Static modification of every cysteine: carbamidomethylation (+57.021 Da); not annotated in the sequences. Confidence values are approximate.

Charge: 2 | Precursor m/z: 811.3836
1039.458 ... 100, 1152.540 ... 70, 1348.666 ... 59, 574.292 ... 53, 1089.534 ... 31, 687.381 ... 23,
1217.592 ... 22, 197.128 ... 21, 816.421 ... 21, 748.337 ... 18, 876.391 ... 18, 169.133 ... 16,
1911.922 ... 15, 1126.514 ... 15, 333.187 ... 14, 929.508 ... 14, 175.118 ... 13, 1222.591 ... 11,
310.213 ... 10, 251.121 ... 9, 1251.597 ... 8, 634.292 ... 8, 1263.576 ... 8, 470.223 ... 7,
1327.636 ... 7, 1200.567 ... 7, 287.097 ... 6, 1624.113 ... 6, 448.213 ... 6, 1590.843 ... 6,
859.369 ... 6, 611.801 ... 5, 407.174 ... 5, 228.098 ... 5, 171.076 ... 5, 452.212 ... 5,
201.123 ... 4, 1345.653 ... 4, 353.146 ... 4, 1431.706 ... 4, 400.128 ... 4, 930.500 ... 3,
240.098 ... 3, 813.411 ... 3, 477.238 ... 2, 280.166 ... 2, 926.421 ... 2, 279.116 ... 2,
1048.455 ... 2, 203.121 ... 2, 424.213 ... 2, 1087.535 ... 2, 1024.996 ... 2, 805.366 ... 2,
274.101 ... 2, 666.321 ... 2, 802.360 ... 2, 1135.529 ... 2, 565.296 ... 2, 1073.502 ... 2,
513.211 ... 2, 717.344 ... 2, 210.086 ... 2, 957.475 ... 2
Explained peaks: [(169.133, "int. PV-CO"), (175.118, "y1"), (197.128, "int. PV"), (274.101, "b3"), (310.213, "int. PVI"), (333.187, "y3"), (353.146, "b4-H2O"), (448.213, "y4"), (452.212, "b5-H2O"), (470.223, "b5"), (565.296, "b6-H2O"), (634.292, "y5"), (666.321, "y11-NH3++"), (748.337, "y6"), (859.369, "y7-NH3"), (876.391, "y7"), (1039.458, "y8"), (1152.540, "y9"), (1251.597, "y10"), (1348.666, "y11"), (1431.706, "y12-H2O")]
Proposed peptide: DGTPVIYQNWDTGR
Confidence in the match: 0.99
Precursor error: -0.4 ppm; Source protein: Secretory phospholipase A2 receptor (PLA2R1, Q13018); Measured neutral mass: 1620.753 Da; Stretches of unproven order: D1-T3, T12-G13

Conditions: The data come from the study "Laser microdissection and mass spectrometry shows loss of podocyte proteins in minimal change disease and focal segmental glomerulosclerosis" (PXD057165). The sample derives from Homo sapiens. Proteolysis: trypsin. Data were collected on Q Exactive.